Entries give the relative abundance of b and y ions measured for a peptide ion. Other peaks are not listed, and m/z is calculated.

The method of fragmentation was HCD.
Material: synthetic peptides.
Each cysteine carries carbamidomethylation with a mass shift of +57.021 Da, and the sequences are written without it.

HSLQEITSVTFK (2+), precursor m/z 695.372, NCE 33
- 147.113/0.42 [y1]
- 225.098/1.00 [b2]
- 294.181/0.46 [y2]
- 338.182/0.18 [b3]
- 354.687/0.06 [b6++]
- 395.229/0.46 [y3]
- 398.234/0.05 [y7++]
- 405.211/0.05 [b7++]
- 466.241/0.13 [b4]
- 494.297/0.10 [y4]
- 548.785/0.06 [b10++]
- 581.329/0.18 [y5]
- 595.283/0.37 [b5]
- 622.320/0.02 [b11++]
- 682.377/0.26 [y6]
- 708.367/0.22 [b6]
- 795.461/0.18 [y7]
- 809.415/0.10 [b7]
- 896.447/0.14 [b8]
- 924.504/0.23 [y8]
- 995.516/0.09 [b9]
- 1052.562/0.26 [y9]
- 1096.563/0.13 [b10]
- 1165.646/0.45 [y10]
- 1243.632/0.02 [b11]
- 1252.678/0.45 [y11]

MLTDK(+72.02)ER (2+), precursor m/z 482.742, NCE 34
- 175.119/0.15 [y1]
- 245.132/0.10 [b2]
- 304.162/0.04 [y2]
- 346.180/0.01 [b3]
- 360.680/0.01 [y5++]
- 504.278/0.28 [y3]
- 619.305/0.20 [y4]
- 720.352/1.00 [y5]
- 833.436/0.29 [y6]

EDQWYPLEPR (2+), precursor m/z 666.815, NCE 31
- 175.119/0.16 [y1]
- 245.077/0.18 [b2]
- 272.172/0.45 [y2]
- 306.179/0.05 [y5++]
- 373.135/0.23 [b3]
- 387.711/0.01 [y6++]
- 401.214/0.03 [y3]
- 480.751/0.02 [y7++]
- 514.298/0.03 [y4]
- 559.215/0.04 [b4]
- 611.351/1.00 [y5]
- 722.278/0.07 [b5]
- 774.414/0.45 [y6]
- 819.331/0.01 [b6]
- 960.494/0.13 [y7]
- 1061.457/0.01 [b8]
- 1088.552/0.01 [y8]

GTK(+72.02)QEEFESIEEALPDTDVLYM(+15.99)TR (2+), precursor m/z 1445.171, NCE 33
- 175.119/0.17 [y1]
- 359.193/0.07 [b3]
- 487.251/0.06 [b4]
- 586.265/0.15 [y4]
- 699.349/0.18 [y5]
- 745.336/0.08 [b6]
- 798.418/0.19 [y6]
- 892.405/0.11 [b7]
- 1014.492/0.21 [y8]
- 1226.572/1.00 [y10]
- 1339.656/0.12 [y11]
- 1410.693/0.17 [y12]
- 1668.779/0.07 [y14]